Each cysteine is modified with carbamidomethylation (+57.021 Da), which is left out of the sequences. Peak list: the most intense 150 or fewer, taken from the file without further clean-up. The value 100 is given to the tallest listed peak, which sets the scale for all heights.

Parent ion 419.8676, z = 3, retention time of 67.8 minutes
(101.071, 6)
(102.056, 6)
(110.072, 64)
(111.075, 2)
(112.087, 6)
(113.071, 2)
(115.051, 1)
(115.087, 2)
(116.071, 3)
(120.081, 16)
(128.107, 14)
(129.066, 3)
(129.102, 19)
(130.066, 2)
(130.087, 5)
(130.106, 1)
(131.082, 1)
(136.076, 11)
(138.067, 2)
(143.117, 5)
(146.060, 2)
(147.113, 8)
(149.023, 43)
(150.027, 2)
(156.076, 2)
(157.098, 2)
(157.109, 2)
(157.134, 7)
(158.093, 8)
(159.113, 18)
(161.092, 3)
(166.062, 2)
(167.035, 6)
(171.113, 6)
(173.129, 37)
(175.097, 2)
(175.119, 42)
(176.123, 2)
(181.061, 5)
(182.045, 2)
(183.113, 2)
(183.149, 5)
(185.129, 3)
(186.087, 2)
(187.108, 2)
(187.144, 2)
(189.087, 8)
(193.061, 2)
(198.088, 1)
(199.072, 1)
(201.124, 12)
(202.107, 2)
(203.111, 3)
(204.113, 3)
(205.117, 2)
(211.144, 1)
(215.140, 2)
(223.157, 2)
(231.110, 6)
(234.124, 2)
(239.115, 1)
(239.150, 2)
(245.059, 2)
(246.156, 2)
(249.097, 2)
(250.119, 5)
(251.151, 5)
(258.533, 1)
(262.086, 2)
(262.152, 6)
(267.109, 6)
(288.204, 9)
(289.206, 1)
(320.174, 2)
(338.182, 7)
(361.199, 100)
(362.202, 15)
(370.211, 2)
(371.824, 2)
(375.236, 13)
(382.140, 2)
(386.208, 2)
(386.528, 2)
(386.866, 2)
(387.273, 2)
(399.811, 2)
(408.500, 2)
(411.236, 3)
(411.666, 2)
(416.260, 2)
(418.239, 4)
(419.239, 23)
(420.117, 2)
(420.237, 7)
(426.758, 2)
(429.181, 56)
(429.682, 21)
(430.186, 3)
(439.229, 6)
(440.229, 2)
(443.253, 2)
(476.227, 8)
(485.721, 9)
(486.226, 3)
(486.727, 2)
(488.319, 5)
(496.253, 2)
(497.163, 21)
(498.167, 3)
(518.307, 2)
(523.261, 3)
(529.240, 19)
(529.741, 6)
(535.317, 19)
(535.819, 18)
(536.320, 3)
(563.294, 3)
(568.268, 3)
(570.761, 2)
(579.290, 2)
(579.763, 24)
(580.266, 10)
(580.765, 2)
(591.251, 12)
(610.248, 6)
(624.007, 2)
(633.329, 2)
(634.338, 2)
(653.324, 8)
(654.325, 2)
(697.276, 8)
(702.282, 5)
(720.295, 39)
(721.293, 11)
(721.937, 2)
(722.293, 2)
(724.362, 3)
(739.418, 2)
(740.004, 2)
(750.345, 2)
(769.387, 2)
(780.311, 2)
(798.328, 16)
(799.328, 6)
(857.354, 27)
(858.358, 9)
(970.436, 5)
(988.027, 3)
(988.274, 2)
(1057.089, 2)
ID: VTSLHEDDWR
How sure: 0.99
Also possible: none
Formula: C54H80N16O19 | Calculated mass: 1256.5786 Da | Precursor error: +1.9 ppm | Bond coverage: 9 of 9 | Observed mass: 1256.581 Da
Peak labels: y1 at 175.119, y2 at 361.199, y3 at 476.227, y4 at 591.251, y5 at 720.295, y6 at 857.354, y6++ at 429.181, y7 at 970.436, y7++ at 485.721, y8++ at 529.240, y9++ at 579.763, b2 at 201.124, y1-H2O at 157.109, y1-NH3 at 158.093, y5-H2O at 702.282, y9-H2O++ at 570.761, b2-H2O at 183.113, a2 at 173.129, internal TS-CO at 161.092, internal TS at 189.087, internal LH-CO at 223.157, internal HE-CO at 239.115, internal HE-H2O at 249.097, internal LH at 251.151, internal HE at 267.109, internal SLH-H2O at 320.174, internal SLH at 338.182, internal TSLH at 439.229, internal HEDD at 497.163, imm. E at 102.056, imm. H at 110.072, imm. R-NH3 at 112.087, imm. H isotope at 111.075, y1 isotope at 176.123, y2 isotope at 362.202, y6++ isotope at 429.682, y6++ 2nd isotope at 430.186, internal TSLH isotope at 440.229, y7++ isotope at 486.226, y7++ 2nd isotope at 486.727, internal HEDD isotope at 498.167, y8++ isotope at 529.741, y9++ isotope at 580.266, y9++ 2nd isotope at 580.765, y5 isotope at 721.293, y5 2nd isotope at 722.293, y6 isotope at 858.358

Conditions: Origin (species): Homo sapiens. Experimental condition: method: Q Exactive, LC-MS/MS. Acquired with HCD fragmentation.